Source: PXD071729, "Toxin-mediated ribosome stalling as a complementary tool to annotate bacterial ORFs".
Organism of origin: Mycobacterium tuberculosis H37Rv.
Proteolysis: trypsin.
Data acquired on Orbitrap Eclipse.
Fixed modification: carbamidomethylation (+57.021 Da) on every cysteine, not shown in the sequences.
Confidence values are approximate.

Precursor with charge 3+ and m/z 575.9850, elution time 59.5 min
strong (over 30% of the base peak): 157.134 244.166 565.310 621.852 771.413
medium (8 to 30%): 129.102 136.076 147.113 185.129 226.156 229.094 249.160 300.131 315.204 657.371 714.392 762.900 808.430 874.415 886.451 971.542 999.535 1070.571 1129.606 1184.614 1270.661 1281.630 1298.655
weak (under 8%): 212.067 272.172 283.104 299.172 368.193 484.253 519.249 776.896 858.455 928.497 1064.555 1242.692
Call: AINNALGGNRPAVYAPK (99%)
Modifications: none
Elemental formula: C76H124N24O22
Error: +0.6 ppm
Cleavages seen: 8 of 16
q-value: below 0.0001
Species: Mycobacterium tuberculosis
Precursor neutral mass: 1724.933 Da
Residues whose order the peaks leave open: A1-I2, G7-Y14
Assignments: 147.11: y1 +K; 244.17: y2 +P; 315.20: y3 +A; 1129.61: y11; 565.31: y11^2; 1242.69: y12 +L; 621.85: y12^2; 657.37: y13^2 +A; 714.39: y14^2 +N; 771.41: y15^2 +N; 185.13: b2 +AI; 299.17: b3 +N; 484.25: b5 +NA; 129.10: y1-H2O; 226.16: y2-H2O; 762.90: y15-NH3^2; 157.13: a2; 229.09: int. NN; 300.13: int. NNA; 136.08: imm Y